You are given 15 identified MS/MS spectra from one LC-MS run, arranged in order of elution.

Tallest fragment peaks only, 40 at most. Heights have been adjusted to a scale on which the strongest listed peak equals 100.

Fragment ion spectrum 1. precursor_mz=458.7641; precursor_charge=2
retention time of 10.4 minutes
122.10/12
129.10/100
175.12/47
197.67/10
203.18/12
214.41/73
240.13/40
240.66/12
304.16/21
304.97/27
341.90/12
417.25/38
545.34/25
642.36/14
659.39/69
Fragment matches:
175.12	y1 +R
304.16	y2 +E
417.25	y3 +L
545.34	y4 +K
659.39	y5 +N
642.36	y5-NH3
240.13	b2-H2O
Proposed sequence: EKNKLER
How sure: high
Elemental formula: C38H69N13O13
Monoisotopic mass: 915.5138 Da
Species: Mycobacterium tuberculosis
Order not fixed by the main ion series: E1-K2

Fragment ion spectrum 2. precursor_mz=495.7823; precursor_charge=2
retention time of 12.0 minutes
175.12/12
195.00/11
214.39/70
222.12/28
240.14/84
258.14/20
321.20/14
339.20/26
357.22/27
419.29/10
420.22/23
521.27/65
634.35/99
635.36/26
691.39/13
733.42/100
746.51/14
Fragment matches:
175.12	y1 +R
634.35	y6
733.42	y7 +V
258.14	b3 +LGS
357.22	b4 +V
240.14	b3-H2O
339.20	b4-H2O
Proposed sequence: LGSVTSSALR
How sure: fairly high
Elemental formula: C41H75N13O15
Monoisotopic mass: 989.5506 Da
Order not fixed by the main ion series: L1-S3, T5-L9

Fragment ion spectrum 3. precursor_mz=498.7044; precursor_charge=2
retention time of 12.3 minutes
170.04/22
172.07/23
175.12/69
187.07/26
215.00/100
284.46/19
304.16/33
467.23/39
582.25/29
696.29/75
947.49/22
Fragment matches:
175.12	y1 +R
304.16	y2 +E
467.23	y3 +Y
582.25	y4 +D
696.29	y5 +N
172.07	b3 +GGG
187.07	GE internal
Proposed sequence: GGGENDYER
How sure: high
Elemental formula: C39H57N13O18
Monoisotopic mass: 995.3945 Da
Species: Mycobacterium tuberculosis
Order not fixed by the main ion series: none

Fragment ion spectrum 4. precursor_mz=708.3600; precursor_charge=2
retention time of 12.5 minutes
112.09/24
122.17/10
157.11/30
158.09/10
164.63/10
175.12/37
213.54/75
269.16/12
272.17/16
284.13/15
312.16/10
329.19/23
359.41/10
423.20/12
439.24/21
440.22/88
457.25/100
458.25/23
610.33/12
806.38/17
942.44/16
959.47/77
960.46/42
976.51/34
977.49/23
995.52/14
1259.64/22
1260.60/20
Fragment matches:
175.12	y1 +R
329.19	y3 +PG
457.25	y4 +Q
806.38	y7 +PHD
976.51	y9 +AV
440.22	b4
610.33	b6 +AV
959.47	b9 +PHD
157.11	y1-H2O
158.09	y1-NH3
312.16	y3-NH3
439.24	y4-H2O
423.20	b4-NH3
942.44	b9-NH3
284.13	PAD internal
112.09	imm(R-NH3)
Proposed sequence: RPADAVPHDQPGR
How sure: fairly high
Elemental formula: C59H94N22O19
Monoisotopic mass: 1414.7066 Da
Species: Mycobacterium tuberculosis
Order not fixed by the main ion series: R1-D4, A5-V6, P7-D9, P11-G12

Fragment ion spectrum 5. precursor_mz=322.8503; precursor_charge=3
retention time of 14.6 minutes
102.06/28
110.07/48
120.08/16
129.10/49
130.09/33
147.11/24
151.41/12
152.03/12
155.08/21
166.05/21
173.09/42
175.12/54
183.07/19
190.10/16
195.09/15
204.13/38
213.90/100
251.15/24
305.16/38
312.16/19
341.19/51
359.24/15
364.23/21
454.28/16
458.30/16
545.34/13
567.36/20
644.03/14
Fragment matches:
147.11	y1 +K
204.13	y2 +G
341.19	y3 +H
454.28	y4 +L
567.36	y5 +L
129.10	y1-H2O
130.09	y1-NH3
183.07	b2-NH3
364.23	LLH internal
102.06	imm(E)
110.07	imm(H)
Proposed sequence: AQAELLHGK
How sure: high
Elemental formula: C42H71N13O13
Monoisotopic mass: 965.5294 Da
Species: Mycobacterium tuberculosis
Order not fixed by the main ion series: A1-E4

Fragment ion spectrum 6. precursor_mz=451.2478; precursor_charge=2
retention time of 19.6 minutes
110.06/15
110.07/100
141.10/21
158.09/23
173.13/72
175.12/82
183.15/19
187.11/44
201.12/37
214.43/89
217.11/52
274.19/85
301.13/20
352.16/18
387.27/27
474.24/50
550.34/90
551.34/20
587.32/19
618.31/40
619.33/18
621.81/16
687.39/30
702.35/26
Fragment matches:
175.12	y1 +R
274.19	y2 +V
387.27	y3 +I
550.34	y4 +Y
687.39	y5 +H
352.16	b3 +DVH
158.09	y1-NH3
187.11	a2
301.13	HY internal
110.07	imm(H)
Proposed sequence: DVHYIVR
How sure: high
Elemental formula: C41H64N12O11
Monoisotopic mass: 900.4818 Da
Species: Mycobacterium tuberculosis
Order not fixed by the main ion series: D1-V2

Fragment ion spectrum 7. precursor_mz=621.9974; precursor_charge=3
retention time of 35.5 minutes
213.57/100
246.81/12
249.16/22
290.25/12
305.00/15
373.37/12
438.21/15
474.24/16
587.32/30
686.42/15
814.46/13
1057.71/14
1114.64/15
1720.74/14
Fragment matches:
474.24	y4
587.32	y5 +I
814.46	y7 +QV
438.21	b4
Proposed sequence: THQALTQQAAQVIGNQR
How sure: fairly high
Elemental formula: C77H130N28O26
Monoisotopic mass: 1862.9711 Da
Species: Mycobacterium tuberculosis
Order not fixed by the main ion series: T1-A4, L5-A10, Q11-V12, G14-R17

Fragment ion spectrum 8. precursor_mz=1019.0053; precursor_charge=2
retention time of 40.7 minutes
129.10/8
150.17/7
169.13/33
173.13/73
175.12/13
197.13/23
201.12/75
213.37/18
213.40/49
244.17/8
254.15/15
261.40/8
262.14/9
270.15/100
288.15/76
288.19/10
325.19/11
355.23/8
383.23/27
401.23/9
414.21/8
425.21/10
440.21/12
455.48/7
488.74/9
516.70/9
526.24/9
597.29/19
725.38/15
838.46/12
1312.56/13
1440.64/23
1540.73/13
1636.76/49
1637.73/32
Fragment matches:
262.14	y2 +DK
425.21	y3 +Y
597.29	y5 +AT
725.38	y6 +K
838.46	y7 +I
1440.64	y13
1636.76	y15 +PV
201.12	b2 +TV
288.15	b3 +S
401.23	b4 +L
129.10	y1-H2O
270.15	b3-H2O
383.23	b4-H2O
173.13	a2
169.13	PV-CO internal
197.13	PV internal
254.15	PVG internal
325.19	PVGA internal
440.21	PVGAD internal
Proposed sequence: TVSLPVGADEDDIKATYDK
How sure: high
Elemental formula: C88H141N21O34
Monoisotopic mass: 2035.9950 Da
Species: Mycobacterium tuberculosis
Order not fixed by the main ion series: T1-V2, P5-V6, G7-D12, A15-T16, D18-K19

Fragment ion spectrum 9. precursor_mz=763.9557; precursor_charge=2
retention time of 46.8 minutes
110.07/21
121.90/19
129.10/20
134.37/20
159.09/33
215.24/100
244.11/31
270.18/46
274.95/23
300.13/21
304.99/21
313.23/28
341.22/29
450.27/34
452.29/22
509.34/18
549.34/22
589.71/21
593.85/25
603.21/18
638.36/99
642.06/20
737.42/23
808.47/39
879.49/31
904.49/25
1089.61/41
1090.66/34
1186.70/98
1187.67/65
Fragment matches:
638.36	y6
737.42	y7 +V
808.47	y8 +A
879.49	y9 +A
1186.70	y12 +PPL
593.85	y12(2+)
270.18	b3 +VGI
341.22	b4 +A
129.10	a2
313.23	a4
452.29	PLAAV internal
549.34	PPLAAV internal
Proposed sequence: VGIAPPLAAVPAPTPR
How sure: fairly high
Elemental formula: C71H119N19O18
Monoisotopic mass: 1525.8980 Da
Species: Mycobacterium tuberculosis
Order not fixed by the main ion series: V1-I3, P5-L7, P11-R16

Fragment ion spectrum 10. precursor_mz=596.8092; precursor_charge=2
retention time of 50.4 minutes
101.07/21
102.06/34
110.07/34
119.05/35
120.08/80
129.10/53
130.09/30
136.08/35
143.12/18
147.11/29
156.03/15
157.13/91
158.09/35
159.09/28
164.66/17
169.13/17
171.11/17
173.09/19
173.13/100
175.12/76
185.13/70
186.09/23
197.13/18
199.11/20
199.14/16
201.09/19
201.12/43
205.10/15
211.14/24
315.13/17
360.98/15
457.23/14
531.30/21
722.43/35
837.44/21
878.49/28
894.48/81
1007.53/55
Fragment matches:
175.12	y1 +R
531.30	y4 +WIG
878.49	y7 +ALY
1007.53	y8 +E
186.09	b2 +NA
315.13	b3 +E
158.09	a2
102.06	imm(E)
136.08	imm(Y)
159.09	imm(W)
Proposed sequence: NAEALYWIGR
How sure: fairly high
Elemental formula: C55H81N15O15
Monoisotopic mass: 1191.6037 Da
Species: Mycobacterium tuberculosis
Order not fixed by the main ion series: N1-A2, A4-Y6, W7-G9

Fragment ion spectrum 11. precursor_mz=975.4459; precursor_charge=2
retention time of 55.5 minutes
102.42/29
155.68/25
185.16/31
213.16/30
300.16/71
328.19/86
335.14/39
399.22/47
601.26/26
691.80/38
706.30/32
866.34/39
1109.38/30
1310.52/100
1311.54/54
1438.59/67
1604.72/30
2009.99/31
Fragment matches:
706.30	y5
866.34	y6 +C(cam)
1310.52	y10
1438.59	y11 +Q
213.16	b2 +VL
328.19	b3 +D
399.22	b4 +A
1604.72	y13-H2O
185.16	a2
Proposed sequence: VLDALQSDELC(cam)AC(cam)NWR
How sure: fairly high
Elemental formula: C81H128N24O28S2
Monoisotopic mass: 1948.8771 Da
Species: Mycobacterium tuberculosis
Order not fixed by the main ion series: V1-L2, S7-L10, A12-R16

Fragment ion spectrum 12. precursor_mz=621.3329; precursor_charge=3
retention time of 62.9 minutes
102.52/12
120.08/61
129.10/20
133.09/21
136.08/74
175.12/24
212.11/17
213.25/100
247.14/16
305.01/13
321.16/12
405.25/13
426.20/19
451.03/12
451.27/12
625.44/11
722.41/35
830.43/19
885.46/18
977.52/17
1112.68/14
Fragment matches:
175.12	y1 +R
451.27	y3 +IY
722.41	y6 +TGL
405.25	b3 +KLY
830.43	b7
977.52	b8 +F
321.16	y2-NH3
426.20	PNVD internal
120.08	imm(F)
136.08	imm(Y)
Proposed sequence: KLYPNVDFYTGLIYR
How sure: fairly high
Elemental formula: C90H132N20O23
Monoisotopic mass: 1860.9774 Da
Species: Mycobacterium tuberculosis
Order not fixed by the main ion series: K1-Y3, P4-D7, T10-L12, I13-Y14

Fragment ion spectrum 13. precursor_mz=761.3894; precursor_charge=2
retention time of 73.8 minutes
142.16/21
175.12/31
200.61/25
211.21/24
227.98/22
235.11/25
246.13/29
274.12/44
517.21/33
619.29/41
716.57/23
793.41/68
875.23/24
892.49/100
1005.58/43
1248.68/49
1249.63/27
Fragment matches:
175.12	y1 +R
793.41	y7
892.49	y8 +V
1005.58	y9 +L
1248.68	y11 +DQ
274.12	b2 +LC(cam)
517.21	b4 +DQ
246.13	a2
Proposed sequence: LC(cam)DQLVEAGTFIR
How sure: fairly high
Elemental formula: C66H108N18O21S
Monoisotopic mass: 1520.7657 Da
Species: Mycobacterium tuberculosis
Order not fixed by the main ion series: L1-C2, D3-Q4, E7-I12

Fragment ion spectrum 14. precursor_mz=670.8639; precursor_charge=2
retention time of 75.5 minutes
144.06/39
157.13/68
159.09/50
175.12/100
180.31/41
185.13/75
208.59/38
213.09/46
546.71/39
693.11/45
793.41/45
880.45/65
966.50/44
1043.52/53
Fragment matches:
175.12	y1 +R
793.41	y7
880.45	y8 +S
1043.52	y9 +Y
185.13	b2 +LA
157.13	a2
Proposed sequence: LALYSGGDYLLR
How sure: fairly high
Elemental formula: C62H97N15O18
Monoisotopic mass: 1339.7136 Da
Order not fixed by the main ion series: L1-A2, G6-L11

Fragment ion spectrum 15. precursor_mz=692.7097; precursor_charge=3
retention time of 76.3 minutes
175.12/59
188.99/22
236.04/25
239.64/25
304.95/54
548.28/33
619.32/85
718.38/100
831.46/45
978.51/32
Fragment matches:
175.12	y1 +R
548.28	y4 +EML
619.32	y5 +A
718.38	y6 +V
831.46	y7 +L
Proposed sequence: LNTQQSLELAFLVAEMLR
How sure: fairly high
Elemental formula: C92H154N24O28S
Monoisotopic mass: 2075.1085 Da
Species: Mycobacterium tuberculosis
Order not fixed by the main ion series: L1-F11, E15-L17

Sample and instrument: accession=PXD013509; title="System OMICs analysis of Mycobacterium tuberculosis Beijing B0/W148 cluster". The origin of the sample is Mycobacterium tuberculosis. Experimental condition: material: cells; medium: Middlebrook 7H9 with OADC; extract: whole-cell lysate, in-gel trypsin digest. Cleavage enzyme: trypsin. For these measurements the instrument was Q Exactive.